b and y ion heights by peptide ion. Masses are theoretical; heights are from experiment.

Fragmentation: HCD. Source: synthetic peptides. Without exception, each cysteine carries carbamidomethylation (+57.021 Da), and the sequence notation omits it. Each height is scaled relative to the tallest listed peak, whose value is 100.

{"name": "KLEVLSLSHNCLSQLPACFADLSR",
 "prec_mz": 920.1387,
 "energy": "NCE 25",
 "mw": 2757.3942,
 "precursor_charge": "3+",
 "mass": [175.1190, 242.1863, 371.2289, 375.2350, 470.2973, 518.7477, 561.2991, 575.2897, 583.3813, 641.3347, 697.8766, 708.3675, 741.3927, 805.4219, 861.9640, 868.3982, 939.4353, 1036.4880, 1149.5721, 1259.1149, 1277.6307, 1364.6627],
 "int": [2.7, 2.7, 2.7, 5.4, 2.7, 24.3, 5.4, 5.4, 5.4, 8.1, 10.8, 2.7, 8.1, 24.3, 56.7, 5.4, 2.7, 100.0, 10.8, 2.7, 5.4, 8.1],
 "annotation": ["y1", "b2", "b3", "y3", "b4", "y9^2", "y5", "y10^2", "b5", "b11^2", "b12^2", "y6", "b13^2", "b14^2", "b15^2", "y7", "y8", "y9", "y10", "y22^2", "y11", "y12"]}

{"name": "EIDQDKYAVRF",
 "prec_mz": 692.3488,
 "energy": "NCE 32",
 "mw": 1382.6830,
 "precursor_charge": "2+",
 "mass": [166.0863, 243.1339, 322.1874, 358.1609, 421.2558, 449.7427, 492.2929, 513.7720, 571.2855, 609.8093, 627.8275, 655.3562, 783.4512, 898.4781, 963.4418, 1026.5367, 1141.5636],
 "int": [16.0, 17.0, 31.0, 6.0, 21.0, 7.0, 63.0, 21.0, 71.0, 33.0, 24.0, 100.0, 69.0, 71.0, 7.0, 36.0, 81.0],
 "annotation": ["y1", "b2", "y2", "b3", "y3", "y7^2", "y4", "y8^2", "y9^2", "b10^2", "y10^2", "y5", "y6", "y7", "b8", "y8", "y9"]}

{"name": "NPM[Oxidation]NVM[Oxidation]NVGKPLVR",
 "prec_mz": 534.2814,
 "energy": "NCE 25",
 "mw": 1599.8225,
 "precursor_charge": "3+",
 "mass": [175.1190, 212.1030, 242.6657, 335.2239, 359.1384, 441.7796, 484.3242, 515.2973, 564.8315, 572.2497, 612.4191, 621.8530, 669.4406, 695.3707, 719.2851, 743.8971, 833.3281],
 "int": [15.0, 15.0, 10.0, 10.0, 10.0, 10.0, 95.0, 60.0, 30.0, 10.0, 5.0, 100.0, 55.0, 65.0, 10.0, 15.0, 5.0],
 "annotation": ["y1", "b2", "y4^2", "y6^2", "b3", "y8^2", "y4", "y9^2", "y10^2", "b5", "y5", "y11^2", "y6", "y12^2", "b6", "y13^2", "b7"]}

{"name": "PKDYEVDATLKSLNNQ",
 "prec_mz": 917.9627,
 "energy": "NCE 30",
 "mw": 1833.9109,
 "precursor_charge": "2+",
 "mass": [147.0764, 226.1550, 261.1194, 341.1819, 375.1623, 488.2463, 504.2453, 575.2784, 633.2878, 674.3432, 703.3734, 730.8852, 732.3563, 787.9067, 816.4574, 844.9282, 847.3832, 869.4363, 917.5051, 988.5422, 1019.4680, 1103.5691, 1132.5521, 1202.6376, 1260.6471, 1331.6802, 1347.6791, 1460.7632, 1494.7434, 1574.8060, 1609.7704],
 "int": [45.0, 100.0, 42.0, 71.0, 32.0, 10.0, 26.0, 22.0, 69.0, 6.0, 60.0, 11.0, 77.0, 20.0, 31.0, 53.0, 51.0, 13.0, 31.0, 32.0, 35.0, 53.0, 48.0, 33.0, 20.0, 22.0, 7.0, 10.0, 14.0, 11.0, 24.0],
 "annotation": ["y1", "b2", "y2", "b3", "y3", "y4", "b4", "y5", "b5", "b12^2", "y6", "b13^2", "b6", "b14^2", "y7", "b15^2", "b7", "y15^2", "y8", "y9", "b9", "y10", "b10", "y11", "b11", "y12", "b12", "b13", "y13", "b14", "y14"]}